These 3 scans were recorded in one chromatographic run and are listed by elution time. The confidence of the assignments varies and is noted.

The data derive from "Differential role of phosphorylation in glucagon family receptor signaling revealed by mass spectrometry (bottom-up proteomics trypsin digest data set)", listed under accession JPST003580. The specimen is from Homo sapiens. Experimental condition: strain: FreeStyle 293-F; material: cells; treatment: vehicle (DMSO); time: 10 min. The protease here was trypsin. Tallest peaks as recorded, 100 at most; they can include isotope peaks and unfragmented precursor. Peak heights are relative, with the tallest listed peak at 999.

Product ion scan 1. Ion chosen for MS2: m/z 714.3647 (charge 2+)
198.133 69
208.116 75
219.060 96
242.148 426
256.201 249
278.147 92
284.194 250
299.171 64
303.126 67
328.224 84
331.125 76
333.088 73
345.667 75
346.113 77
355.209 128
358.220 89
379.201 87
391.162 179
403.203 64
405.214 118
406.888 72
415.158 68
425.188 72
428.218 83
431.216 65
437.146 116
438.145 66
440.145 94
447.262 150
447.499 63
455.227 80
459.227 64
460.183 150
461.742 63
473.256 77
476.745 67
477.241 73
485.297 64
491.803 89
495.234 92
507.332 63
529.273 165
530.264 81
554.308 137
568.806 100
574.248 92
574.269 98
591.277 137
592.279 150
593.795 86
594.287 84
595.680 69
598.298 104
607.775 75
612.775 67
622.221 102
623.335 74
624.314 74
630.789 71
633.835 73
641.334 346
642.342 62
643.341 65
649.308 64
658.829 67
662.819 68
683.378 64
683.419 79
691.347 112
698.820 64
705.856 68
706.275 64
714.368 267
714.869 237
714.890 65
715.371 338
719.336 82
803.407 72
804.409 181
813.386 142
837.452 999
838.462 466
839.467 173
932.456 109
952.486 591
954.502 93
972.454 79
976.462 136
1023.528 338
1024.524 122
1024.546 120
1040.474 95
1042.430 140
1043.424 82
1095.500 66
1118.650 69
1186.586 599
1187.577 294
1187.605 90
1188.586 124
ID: LQYADPVSAQHAK
Conf.: 99%
Mods: none | Molecular formula: C63H98N18O20 | Bonds covered: 7 of 12 | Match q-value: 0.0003 | Organism: Homo sapiens | Measured neutral mass: 1426.715 Da
Fragment assignments: 355.209: y3, 554.308: y5, 641.334: y6, 837.452: y8, 952.486: y9, 476.745: y9^2, 1023.528: y10, 1186.586: y11, 593.795: y11^2, 242.148: b2, 405.214: b3, 591.277: b5, 623.335: y6-H2O, 624.314: y6-NH3, 649.308: y12-NH3^2, 459.227: b4-NH3, 574.248: b5-NH3, 705.856: precursor-NH3^2, 714.368: precursor^2, 642.342: y6+i, 714.869: precursor^2+i, 715.371: precursor^2+2i, 838.462: y8+i, 839.467: y8+2i, 1024.524: y10+i

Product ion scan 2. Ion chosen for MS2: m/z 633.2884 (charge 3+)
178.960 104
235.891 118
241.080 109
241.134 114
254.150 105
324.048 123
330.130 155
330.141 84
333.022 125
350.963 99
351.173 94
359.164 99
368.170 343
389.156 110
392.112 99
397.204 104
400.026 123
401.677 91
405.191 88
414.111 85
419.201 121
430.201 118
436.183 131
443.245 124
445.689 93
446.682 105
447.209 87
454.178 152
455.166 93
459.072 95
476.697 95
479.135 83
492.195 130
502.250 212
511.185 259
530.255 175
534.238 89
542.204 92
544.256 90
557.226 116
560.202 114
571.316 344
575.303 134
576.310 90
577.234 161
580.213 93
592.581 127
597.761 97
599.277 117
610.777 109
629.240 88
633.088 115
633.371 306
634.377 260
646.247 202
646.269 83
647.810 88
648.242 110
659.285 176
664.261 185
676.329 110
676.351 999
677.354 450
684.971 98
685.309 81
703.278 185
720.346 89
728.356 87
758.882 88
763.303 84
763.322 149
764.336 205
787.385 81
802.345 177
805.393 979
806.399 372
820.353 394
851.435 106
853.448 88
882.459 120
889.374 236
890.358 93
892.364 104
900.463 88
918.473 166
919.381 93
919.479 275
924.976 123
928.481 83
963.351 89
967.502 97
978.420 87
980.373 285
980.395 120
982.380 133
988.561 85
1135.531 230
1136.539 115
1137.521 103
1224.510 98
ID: [Carbamidomethyl]-KM[Oxidation]EDSVGC[Carbamidomethyl]LETAEEVK
Conf.: 65%
Lower-ranked matches: KM[Oxidation]E[Carbamidomethyl]DSVGC[Carbamidomethyl]LETAEEVK, 5%
The doubt is over which residue is modified.
Measured neutral mass: 1896.843 Da
Fragment assignments (best match): 575.303: y5, 676.351: y6, 805.393: y7, 918.473: y8, 1135.531: y10, 577.234: b4, 664.261: b5, 763.322: b6, 820.353: b7, 980.373: b8, 787.385: y7-H2O, 900.463: y8-H2O, 560.202: b4-NH3, 646.247: b5-H2O, 802.345: b7-H2O, 401.677: b7-H2O^2, 963.351: b8-NH3, 330.130: internal-AEE, 392.112: internal-M[Oxidation]ED, 576.310: y5+i, 677.354: y6+i, 806.399: y7+i, 1136.539: y10+i

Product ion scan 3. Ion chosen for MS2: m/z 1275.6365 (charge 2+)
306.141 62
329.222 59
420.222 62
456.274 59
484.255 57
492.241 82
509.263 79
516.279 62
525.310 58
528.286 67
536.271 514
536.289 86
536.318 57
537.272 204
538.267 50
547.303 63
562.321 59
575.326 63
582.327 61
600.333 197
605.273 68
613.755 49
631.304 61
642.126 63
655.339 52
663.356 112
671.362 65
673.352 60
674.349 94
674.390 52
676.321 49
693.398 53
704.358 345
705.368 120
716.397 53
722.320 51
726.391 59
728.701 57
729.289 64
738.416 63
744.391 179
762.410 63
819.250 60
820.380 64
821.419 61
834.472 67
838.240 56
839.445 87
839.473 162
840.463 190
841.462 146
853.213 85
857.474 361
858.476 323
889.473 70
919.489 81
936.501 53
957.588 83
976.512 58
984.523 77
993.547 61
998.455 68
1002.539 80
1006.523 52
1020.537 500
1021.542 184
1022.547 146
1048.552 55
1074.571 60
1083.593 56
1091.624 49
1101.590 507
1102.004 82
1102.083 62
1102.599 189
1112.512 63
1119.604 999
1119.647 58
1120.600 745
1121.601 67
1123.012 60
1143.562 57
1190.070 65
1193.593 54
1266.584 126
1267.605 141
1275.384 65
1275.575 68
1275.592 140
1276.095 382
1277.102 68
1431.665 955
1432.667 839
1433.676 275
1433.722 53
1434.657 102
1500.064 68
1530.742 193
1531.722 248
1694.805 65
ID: GSITSVQAIYVPADDLTDPAPATTF
Conf.: 90%
Mods: none | Molecular formula: C114H176N26O40 | Bonds covered: 7 of 24 | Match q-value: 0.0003 | Organism: Homo sapiens | Measured neutral mass: 2549.258 Da
Fragment assignments: 536.271: y5, 704.358: y7, 1431.665: y14, 1530.742: y15, 673.352: b7, 744.391: b8, 857.474: b9, 1020.537: b10, 1119.604: b11, 655.339: b7-H2O, 1101.590: b11-H2O, 716.397: a8, 537.272: y5+i, 858.476: b9+i, 1021.542: b10+i, 1022.547: b10+2i, 1102.599: b11-H2O+i, 1120.600: b11+i, 1121.601: b11+2i, 1432.667: y14+i, 1433.676: y14+2i